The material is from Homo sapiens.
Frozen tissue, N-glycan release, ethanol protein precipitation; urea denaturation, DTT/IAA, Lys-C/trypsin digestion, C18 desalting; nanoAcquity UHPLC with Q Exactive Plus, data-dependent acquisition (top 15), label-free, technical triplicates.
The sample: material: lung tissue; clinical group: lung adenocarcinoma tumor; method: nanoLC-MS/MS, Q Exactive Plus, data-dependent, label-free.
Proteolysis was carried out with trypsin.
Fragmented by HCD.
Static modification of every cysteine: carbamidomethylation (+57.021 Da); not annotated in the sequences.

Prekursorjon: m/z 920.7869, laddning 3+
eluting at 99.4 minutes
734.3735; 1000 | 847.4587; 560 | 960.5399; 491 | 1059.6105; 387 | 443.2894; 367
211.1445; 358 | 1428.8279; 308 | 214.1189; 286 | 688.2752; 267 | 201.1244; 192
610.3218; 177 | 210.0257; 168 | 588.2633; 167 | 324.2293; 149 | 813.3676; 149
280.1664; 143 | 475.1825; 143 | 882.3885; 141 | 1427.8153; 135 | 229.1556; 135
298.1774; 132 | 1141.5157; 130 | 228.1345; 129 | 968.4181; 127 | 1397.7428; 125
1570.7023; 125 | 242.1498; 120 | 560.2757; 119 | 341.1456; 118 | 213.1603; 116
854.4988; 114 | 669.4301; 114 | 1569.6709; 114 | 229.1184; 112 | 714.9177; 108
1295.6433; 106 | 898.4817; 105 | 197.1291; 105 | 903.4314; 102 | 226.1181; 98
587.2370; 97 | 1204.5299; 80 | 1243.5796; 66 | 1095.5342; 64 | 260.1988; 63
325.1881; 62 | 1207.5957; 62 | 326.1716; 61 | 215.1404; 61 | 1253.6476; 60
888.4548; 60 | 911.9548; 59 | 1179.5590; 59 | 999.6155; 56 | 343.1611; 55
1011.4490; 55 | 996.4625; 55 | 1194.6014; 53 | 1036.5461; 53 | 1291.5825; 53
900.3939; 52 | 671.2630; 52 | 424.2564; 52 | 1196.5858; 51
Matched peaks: y2 +LK 260.1988; y6 734.3735; y7 +L 847.4587; y8 +L 960.5399; y9 +V 1059.6105; y18^2+ 1036.5461; b2 +NV 214.1189; b3 +E 343.1611; b5 +DE 587.2370; b6 +T 688.2752; b10 1141.5157; b6-17 671.2630; b14-18 1569.6709; internal LLP 324.2293; internal PQD 341.1456; internal PFDD 475.1825; internal PFDDL 588.2633
Proposed peptide: NVEDETPQDLTEESLVLLPFDDLK as its M+1 isotope, high
Modifications: none; Molecular formula: C121H191N27O46; Calculated monoisotopic mass: 2758.3437 Da; Matched intensity: 44%; Cleavages seen: 10 of 23; Protein's organism: Homo sapiens; Measured neutral mass: 2759.339 Da (M+1 peak); Order taken from the database: N1-V2, D4-E5, P7-L10, T11-L15, P19-D22, L23-K24